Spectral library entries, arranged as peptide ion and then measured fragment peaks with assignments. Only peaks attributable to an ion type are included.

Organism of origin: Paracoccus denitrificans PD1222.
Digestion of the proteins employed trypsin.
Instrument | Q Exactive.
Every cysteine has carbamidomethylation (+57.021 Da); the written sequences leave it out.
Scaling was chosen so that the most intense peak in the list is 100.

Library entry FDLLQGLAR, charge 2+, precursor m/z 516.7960
84.045, 2 [imm. Q-17]
86.097, 100 [imm. L/I]
101.072, 8 [imm. Q]
112.087, 3 [imm. R-17]
120.081, 83 [imm. F]
175.119, 15 [y1]
199.181, 10 [int(LL-28)]
227.175, 3 [int(LL)]
235.108, 12 [a2]
242.150, 8 [int(LQ)]
246.157, 4 [y2]
263.103, 35 [b2]
376.186, 14 [b3]
416.261, 28 [y4]
527.291, 7 [y5-17]
544.320, 40 [y5]
657.405, 26 [y6]
770.490, 18 [y7]
885.517, 11 [y8]
Match confidence: very high

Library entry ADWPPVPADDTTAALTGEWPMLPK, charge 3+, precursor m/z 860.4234
215.140, 17 [int(LT)]
226.156, 13 [y2-18]
229.100, 17 [int(PM)]
244.166, 100 [y2]
284.126, 13 [int(PAD)]
288.118, 5 [int(TGE)]
294.182, 39 [int(PPV)]
342.187, 16 [int(PML)]
357.250, 14 [y3]
373.151, 23 [b3]
399.154, 13 [int(PADD)]
470.205, 25 [b4]
585.344, 52 [y5]
666.325, 31 [b6]
771.425, 25 [y6]
900.464, 11 [y7]
957.486, 56 [y8]
1058.537, 51 [y9]
1104.055, 5 [y21^2]
1171.621, 13 [y10]
1242.653, 10 [y11]
1408.645, 10 [b14]
Match confidence: very high

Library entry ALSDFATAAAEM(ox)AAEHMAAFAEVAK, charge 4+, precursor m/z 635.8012
185.129, 100 [b2]
201.086, 11 [int(AE)]
218.150, 43 [y2]
219.112, 11 [int(FA)]
235.107, 10 [int(DF-28)]
263.102, 9 [int(DF)]
272.161, 13 [b3]
277.087, 8 [int(EM(ox))]
315.166, 11 [int(ATAA)]
317.219, 17 [y3]
350.134, 11 [int(SDF)]
395.205, 9 [y8-17^2]
421.172, 8 [int(SDFA)]
664.364, 11 [y6]
673.333, 13 [y13^2]
688.331, 13 [b7-18]
735.401, 32 [y7]
746.850, 11 [y14^2]
777.384, 9 [b8]
806.444, 34 [y8]
811.368, 26 [y15^2]
846.887, 16 [y16^2]
848.410, 14 [b9]
882.409, 15 [y17^2]
937.473, 31 [y9]
1074.529, 16 [y10]
Match confidence: very high

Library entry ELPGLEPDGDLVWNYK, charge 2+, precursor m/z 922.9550
136.076, 9 [imm. Y]
143.118, 7 [int(GL-28)]
147.113, 8 [y1]
155.082, 41 [int(PG)]
159.092, 6 [imm. W]
171.113, 8 [int(GL)]
215.139, 21 [a2]
243.134, 13 [b2]
268.166, 45 [int(LPG)]
300.155, 15 [int(GLE)]
310.177, 13 [y2]
369.215, 21 [a4]
379.198, 12 [b4-18]
397.209, 91 [b4]
424.219, 13 [y3]
597.288, 7 [int(PDGDLV)]
603.796, 7 [y10^2]
610.299, 32 [y4]
709.366, 8 [y5]
801.894, 38 [y14^2]
822.456, 11 [y6]
994.499, 16 [y8]
1109.531, 7 [y9]
1189.557, 7 [y10-17]
1206.581, 100 [y10]
1317.615, 7 [y11-18]
1335.626, 18 [y11]
1602.783, 7 [y14]
Match confidence: very high

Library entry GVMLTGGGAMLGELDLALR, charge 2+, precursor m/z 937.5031
129.103, 21 [a2]
157.098, 12 [b2]
175.119, 54 [y1]
215.140, 11 [int(LT)]
217.136, 21 [int(ML-28)]
245.131, 9 [int(ML)]
288.138, 93 [b3]
288.203, 12 [y2]
359.242, 9 [y3]
401.221, 10 [b4]
472.324, 49 [y4]
587.353, 8 [y5]
700.439, 10 [y6]
886.500, 99 [y8]
999.587, 61 [y9]
1130.635, 51 [y10]
1201.656, 27 [y11]
1258.682, 22 [y12]
1315.709, 39 [y13]
1372.733, 100 [y14]
1473.771, 85 [y15]
Match confidence: high